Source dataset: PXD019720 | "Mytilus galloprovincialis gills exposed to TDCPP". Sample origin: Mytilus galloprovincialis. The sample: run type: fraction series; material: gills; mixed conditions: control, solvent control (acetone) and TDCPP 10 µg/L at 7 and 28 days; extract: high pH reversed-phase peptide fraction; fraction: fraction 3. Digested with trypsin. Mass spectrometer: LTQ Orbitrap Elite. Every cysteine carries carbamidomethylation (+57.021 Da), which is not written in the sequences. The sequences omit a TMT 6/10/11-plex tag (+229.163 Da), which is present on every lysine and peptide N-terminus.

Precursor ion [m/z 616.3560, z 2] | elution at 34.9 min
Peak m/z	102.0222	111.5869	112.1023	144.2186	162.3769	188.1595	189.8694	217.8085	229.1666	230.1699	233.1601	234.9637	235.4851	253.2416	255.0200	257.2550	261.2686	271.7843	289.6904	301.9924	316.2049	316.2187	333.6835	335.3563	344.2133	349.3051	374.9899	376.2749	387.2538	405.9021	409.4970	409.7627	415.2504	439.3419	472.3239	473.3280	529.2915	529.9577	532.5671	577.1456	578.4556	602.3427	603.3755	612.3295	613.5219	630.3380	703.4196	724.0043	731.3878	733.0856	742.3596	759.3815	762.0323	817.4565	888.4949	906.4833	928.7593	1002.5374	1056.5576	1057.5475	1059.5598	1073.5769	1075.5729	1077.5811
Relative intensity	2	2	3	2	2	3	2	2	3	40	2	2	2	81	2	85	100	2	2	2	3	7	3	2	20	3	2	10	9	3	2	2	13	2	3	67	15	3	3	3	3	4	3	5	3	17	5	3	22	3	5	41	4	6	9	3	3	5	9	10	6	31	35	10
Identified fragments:
376.2749 → y1+
473.3280 → y2+
703.4196 → y4+
817.4565 → y5+
888.4949 → y6+
344.2133 → b1+
415.2504 → b2+
529.2915 → b3+
630.3380 → b4+
759.3815 → b5+
612.3295 → b4-H2O+
742.3596 → b5-NH3+
316.2187 → a1+
387.2538 → a2+
602.3427 → a4+
731.3878 → a5+
230.1699 → tag ion
Possible sequences:
* NANTEPK (confidence 99%)
Calculated mass: 1230.6974 Da; Bonds covered: 6 of 6; Precursor neutral mass: 1230.697 Da; Residues whose order the peaks leave open: none